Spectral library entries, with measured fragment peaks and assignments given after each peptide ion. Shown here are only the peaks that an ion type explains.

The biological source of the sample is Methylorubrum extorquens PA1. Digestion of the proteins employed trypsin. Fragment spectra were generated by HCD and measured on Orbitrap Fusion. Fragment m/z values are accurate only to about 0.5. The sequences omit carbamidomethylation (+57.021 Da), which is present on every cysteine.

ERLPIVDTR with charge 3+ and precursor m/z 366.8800
157.0	10	y1-H2O
175.1	24	y1
259.1	8	y2-NH3
269.1	9	b2-NH3
276.1	100	y2
286.1	23	b2
371.2	15	a3
381.2	14	b3-H2O
391.2	25	y3
392.2	5	y3 13C
399.2	70	b3
400.2	18	b3 13C
490.3	20	y4
496.3	5	b4
609.4	23	b5
610.4	9	b5 13C
ID confidence: near certain

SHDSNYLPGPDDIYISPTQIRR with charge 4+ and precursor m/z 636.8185
136.1	11	immonium Y
175.1	4	y1
429.3	4	y7²⁺
485.8	5	y8²⁺
525.4	8	y13³⁺
541.1	8	b5
567.4	4	y9²⁺
576.8	30	y15³⁺
624.0	12	y10²⁺
681.7	11	y11²⁺
704.3	31	b6
705.3	11	b6 13C
738.9	5	y12²⁺
787.4	5	y13²⁺
788.1	10	b14²⁺
816.2	14	y14²⁺
817.5	7	b7
864.7	100	y15²⁺
ID confidence: near certain

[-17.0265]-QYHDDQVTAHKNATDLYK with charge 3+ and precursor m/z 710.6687
129.2	35	y1-H2O
136.2	43	immonium Y
147.2	51	y1
310.2	38	y2
423.3	26	y3
527.2	28	b4
545.3	36	y9²⁺
607.8	24	b16³⁺
619.6	96	y16³⁺
642.2	50	b5
704.7	60	precursor-H2O³⁺
802.4	35	y14²⁺
824.5	69	y7
854.6	85	b15²⁺
860.1	74	y15²⁺
869.5	42	b7
911.1	35	b16²⁺
952.6	100	y8
953.6	28	y8 13C
992.7	85	b17²⁺
ID confidence: near certain

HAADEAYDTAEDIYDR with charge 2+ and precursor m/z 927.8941
175.1	29	y1
181.2	47	a2
209.0	100	b2
262.1	39	b3-H2O
395.2	35	b4
524.3	19	b5
566.4	57	y4
595.2	58	b6
681.6	15	y5
730.3	15	a7
758.4	16	b7
873.3	55	b8
881.5	15	y7
919.0	44	precursor-H2O²⁺
982.7	50	y8
1097.6	35	y9
1260.6	49	y10
1289.6	17	b12
1290.6	17	b12 13C
1331.6	40	y11
1460.7	27	y12
1575.7	12	y13
1646.8	45	y14
1647.7	33	y14 13C
1717.7	30	y15
ID confidence: near certain